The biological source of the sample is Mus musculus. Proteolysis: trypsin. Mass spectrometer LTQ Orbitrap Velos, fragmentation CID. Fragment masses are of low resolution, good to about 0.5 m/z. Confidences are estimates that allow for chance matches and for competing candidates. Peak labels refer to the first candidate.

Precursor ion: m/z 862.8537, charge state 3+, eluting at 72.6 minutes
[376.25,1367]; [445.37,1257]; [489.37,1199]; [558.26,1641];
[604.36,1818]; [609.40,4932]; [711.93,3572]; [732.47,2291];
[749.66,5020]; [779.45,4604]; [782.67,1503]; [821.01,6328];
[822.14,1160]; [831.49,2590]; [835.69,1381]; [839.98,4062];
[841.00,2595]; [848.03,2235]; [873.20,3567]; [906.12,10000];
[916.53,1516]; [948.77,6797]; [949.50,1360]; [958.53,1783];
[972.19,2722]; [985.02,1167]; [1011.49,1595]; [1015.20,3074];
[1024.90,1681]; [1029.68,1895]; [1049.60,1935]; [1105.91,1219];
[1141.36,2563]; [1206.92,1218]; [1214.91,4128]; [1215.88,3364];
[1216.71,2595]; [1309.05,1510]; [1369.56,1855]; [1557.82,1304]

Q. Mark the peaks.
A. 376.25 y1 +K[TMT6plex], 489.37 y2 +L, 609.40 y6²⁺, 1557.82 y9 +PQD, 779.45 y9²⁺, 958.53 y13²⁺, 1015.20 y14²⁺ +L, 445.37 b2 +[TMT6plex]-SQ, 558.26 b3 +I, 916.53 b7, 1029.68 b8 +L, 1369.56 b11 +PQD, 749.66 b12²⁺ +E, 985.02 b14²⁺ +LK[TMT6plex], 1049.60 b15²⁺ +E, 1105.91 b16²⁺ +L, 906.12 y12-H2O²⁺

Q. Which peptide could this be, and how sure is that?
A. [TMT6plex]-SQILSGTLPQDELK[TMT6plex]ELK[TMT6plex]
ID confidence: 0.99